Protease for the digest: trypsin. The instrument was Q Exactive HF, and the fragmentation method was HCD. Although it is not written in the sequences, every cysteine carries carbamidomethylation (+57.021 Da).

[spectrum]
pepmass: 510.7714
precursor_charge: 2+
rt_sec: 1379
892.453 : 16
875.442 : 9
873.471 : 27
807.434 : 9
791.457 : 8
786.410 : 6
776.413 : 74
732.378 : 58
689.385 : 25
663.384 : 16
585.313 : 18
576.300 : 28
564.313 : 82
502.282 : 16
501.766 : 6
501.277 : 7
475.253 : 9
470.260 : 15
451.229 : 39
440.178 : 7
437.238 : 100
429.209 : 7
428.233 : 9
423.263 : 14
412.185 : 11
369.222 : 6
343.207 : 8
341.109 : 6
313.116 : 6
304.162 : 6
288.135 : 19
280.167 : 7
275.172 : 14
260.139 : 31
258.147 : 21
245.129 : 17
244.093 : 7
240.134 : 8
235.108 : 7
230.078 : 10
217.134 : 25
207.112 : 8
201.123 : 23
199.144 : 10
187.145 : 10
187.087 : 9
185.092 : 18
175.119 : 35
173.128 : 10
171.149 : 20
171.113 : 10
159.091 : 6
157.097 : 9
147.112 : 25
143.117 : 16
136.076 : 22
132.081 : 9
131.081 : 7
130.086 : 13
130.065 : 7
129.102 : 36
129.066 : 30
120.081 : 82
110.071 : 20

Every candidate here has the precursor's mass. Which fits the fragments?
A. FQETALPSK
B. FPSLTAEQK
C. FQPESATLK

FPSLTAEQK, candidate B. Looking at matched b and y ions, we get 3 for A, 9 for B and 3 for C.

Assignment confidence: 0.99
Ion assignments: y1 (147.112) | y2 (275.172) | y4 (475.253) | y5 (576.300) | y6 (689.385) | y7 (776.413) | y8 (873.471) | y8^2+ (437.238) | b2 (245.129) | y1-18 (129.102) | y1-17 (130.086) | y2-17 (258.147) | y8-18^2+ (428.233) | a2 (217.134) | parent-18^2+ (501.766) | internal-PSLTA (470.260) | immonium F (120.081)